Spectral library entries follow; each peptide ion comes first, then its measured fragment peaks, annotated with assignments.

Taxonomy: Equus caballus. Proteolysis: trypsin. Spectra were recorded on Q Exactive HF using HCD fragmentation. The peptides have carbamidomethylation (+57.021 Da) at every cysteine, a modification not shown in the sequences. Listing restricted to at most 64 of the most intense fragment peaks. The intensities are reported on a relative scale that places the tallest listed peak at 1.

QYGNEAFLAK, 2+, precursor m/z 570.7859
101.071 0.13 = a1; 110.071 0.14; 120.081 0.45 = F immonium; 127.050 0.08; 129.102 1.00 = y1-H2O; 130.086 0.29 = y1-NH3; 136.076 0.51 = Y immonium; 141.102 0.12; 143.118 0.10; 147.113 0.48 = y1
159.076 0.07; 159.091 0.08; 167.093 0.11; 172.073 0.10 = int GN; 173.128 0.09; 175.119 0.13; 177.102 0.10; 183.149 0.18; 199.180 0.07; 200.140 0.11 = y2-H2O
201.123 0.08 = y2-NH3; 202.086 0.09; 211.144 0.23; 218.150 0.55 = y2; 219.113 0.12 = int AF; 219.150 0.09; 246.124 0.27; 247.107 0.79; 258.144 0.24; 264.134 0.28 = a2
274.117 0.11 = b2-H2O; 275.102 0.20 = b2-NH3; 290.145 0.08; 301.114 0.08 = int GNE; 326.170 0.07; 331.233 0.28 = y3; 332.196 0.08 = int AFL; 347.166 0.08; 355.124 0.10; 401.144 0.19
478.303 0.24 = y4; 549.340 0.24 = y5; 561.780 0.22 = parent-H2O²⁺; 574.223 0.14 = b5-H2O; 575.207 0.21 = b5-NH3; 591.252 0.17; 609.299 0.07; 645.259 0.27 = b6-H2O; 646.249 0.13 = b6-NH3; 648.273 0.17
660.368 0.09 = y6-H2O; 678.387 0.16 = y6; 719.347 0.11; 764.333 0.10; 775.381 0.08; 776.373 0.18; 792.317 0.39; 818.417 0.10; 832.418 0.10 = y8-NH3; 849.444 0.36 = y8
854.461 0.13; 875.433 0.10; 905.411 0.16 = b8-H2O; 1080.536 0.07
Assignment confidence: 99%

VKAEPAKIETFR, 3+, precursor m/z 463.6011
102.055 0.20 = E immonium; 110.071 0.19; 112.087 0.05 = R-NH3 immonium; 120.081 0.07 = F immonium; 129.065 0.04; 129.102 1.00; 130.086 0.05; 136.076 0.15; 141.102 0.08 = b3-H2O²⁺; 147.112 0.08
155.118 0.05; 167.093 0.14; 169.097 0.07; 173.092 0.10; 173.128 0.06; 175.119 0.27 = y1; 183.113 0.66; 193.096 0.07; 195.077 0.05; 197.128 0.07
200.139 0.07; 201.087 0.06; 201.123 0.33; 204.134 0.04; 211.107 0.12; 213.087 0.04; 229.118 0.06; 231.097 0.04; 241.081 0.08; 244.158 0.09
297.192 0.11 = int PAK; 300.700 0.06; 336.219 0.52; 341.108 0.04; 393.734 0.09; 397.232 0.05 = y6²⁺; 423.236 0.12 = y3; 442.242 0.06; 450.753 0.32; 470.152 0.05
470.283 0.17; 481.277 0.38 = y8²⁺; 487.309 0.07; 506.270 0.12; 507.265 0.05; 509.747 0.04; 515.273 0.31; 536.794 0.08 = y9-H2O²⁺; 552.277 0.27 = y4; 561.787 0.08
562.286 0.09; 570.790 0.24; 574.764 0.05; 579.796 0.38; 581.317 0.07 = y10²⁺; 583.368 0.07; 607.261 0.06; 629.325 0.04; 645.362 0.07 = y11²⁺; 665.360 0.27 = y5
720.344 0.05; 793.453 0.11 = y6; 864.496 0.10 = y7; 961.544 0.22 = y8
Assignment confidence: 99%

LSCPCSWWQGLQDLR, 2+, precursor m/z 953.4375
101.071 0.15 = Q immonium; 120.081 0.51; 129.102 0.38; 130.086 0.11; 133.043 0.62 = C(cam) immonium; 136.076 0.18; 143.118 0.15; 144.076 0.12; 147.113 0.24; 155.118 0.13
156.077 0.12; 158.092 0.12 = y1-NH3; 159.076 0.16; 159.092 0.33 = W immonium; 175.119 0.37 = y1; 184.072 0.15; 186.124 0.11; 200.139 0.23; 201.123 0.18 = b2; 202.083 0.12
204.134 0.16; 217.133 0.30; 226.118 0.21; 228.134 0.12; 230.097 0.14 = int CP-CO; 252.134 0.16; 254.114 0.14; 257.162 0.12; 258.090 0.35 = int CP; 258.121 0.11
270.180 0.10; 288.203 0.76 = y2; 301.415 0.15; 301.457 0.13; 343.142 0.53 = b3-H2O; 345.121 0.17 = int SCP; 403.233 0.13 = y3; 404.229 0.14; 408.478 0.10; 418.210 0.11
518.272 0.11; 531.287 0.21 = y4; 660.331 0.17; 701.395 0.77 = y6; 761.379 0.11; 773.366 0.32 = y12²⁺; 812.424 0.23 = y7-NH3; 818.382 0.17; 829.457 0.51 = y7; 830.443 0.16
853.876 0.12; 873.477 0.13; 905.415 0.21; 990.513 0.11; 1015.531 1.00 = y8; 1047.526 0.16; 1090.489 0.11; 1201.605 0.35 = y9; 1206.580 0.12; 1237.560 0.20
1288.647 0.49 = y10; 1355.674 0.12; 1448.670 0.18 = y11; 1545.729 0.70 = y12
Assignment confidence: 99%